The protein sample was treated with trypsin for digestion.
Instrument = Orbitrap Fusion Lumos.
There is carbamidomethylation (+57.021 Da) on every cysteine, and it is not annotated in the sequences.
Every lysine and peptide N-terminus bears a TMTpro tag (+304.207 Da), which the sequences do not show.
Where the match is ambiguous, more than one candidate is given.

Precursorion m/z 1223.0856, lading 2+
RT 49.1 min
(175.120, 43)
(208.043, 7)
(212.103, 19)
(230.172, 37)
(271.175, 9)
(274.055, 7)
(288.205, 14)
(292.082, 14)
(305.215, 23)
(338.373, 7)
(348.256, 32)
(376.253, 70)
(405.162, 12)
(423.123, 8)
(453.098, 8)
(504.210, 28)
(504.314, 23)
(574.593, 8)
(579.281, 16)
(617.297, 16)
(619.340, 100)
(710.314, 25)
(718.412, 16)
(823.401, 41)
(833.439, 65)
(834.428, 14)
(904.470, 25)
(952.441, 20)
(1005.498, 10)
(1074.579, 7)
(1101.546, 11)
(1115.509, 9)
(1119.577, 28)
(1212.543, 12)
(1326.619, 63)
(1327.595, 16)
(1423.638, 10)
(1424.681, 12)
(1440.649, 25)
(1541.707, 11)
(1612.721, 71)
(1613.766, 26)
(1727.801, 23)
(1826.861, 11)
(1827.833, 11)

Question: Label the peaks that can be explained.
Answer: {"175.120": "y1", "288.205": "y2", "579.281": "y4", "710.314": "y5", "823.401": "y6", "952.441": "y7", "1115.509": "y8", "1326.619": "y10", "1440.649": "y11", "1541.707": "y12", "1612.721": "y13", "376.253": "b1", "504.314": "b2", "619.340": "b3", "718.412": "b4", "833.439": "b5", "904.470": "b6", "1005.498": "b7", "1119.577": "b8", "271.175": "y2-NH3", "1212.543": "y9-NH3", "1423.638": "y11-NH3", "1101.546": "b8-H2O", "348.256": "a1", "212.103": "internal NP", "292.082": "internal MC", "405.162": "internal IMC", "423.123": "internal MCM", "504.210": "internal PNYE", "617.297": "internal PNYEI", "305.215": "whole tag"}

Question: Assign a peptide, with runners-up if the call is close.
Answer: AQDVDATNPNYEIMCMIR (prob. 0.99)

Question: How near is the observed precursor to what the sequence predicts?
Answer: m/z calculated: 1223.0802. Resulting error: +4.4 ppm.

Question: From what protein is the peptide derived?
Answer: Kinesin-like protein KIF2A (Kif2a, P28740), residues 184 to 201.

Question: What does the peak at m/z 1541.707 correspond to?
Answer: The signal at m/z 1541.707 is annotated y12: the last 12 residues (TNPNYEIMCMIR), charge 1+.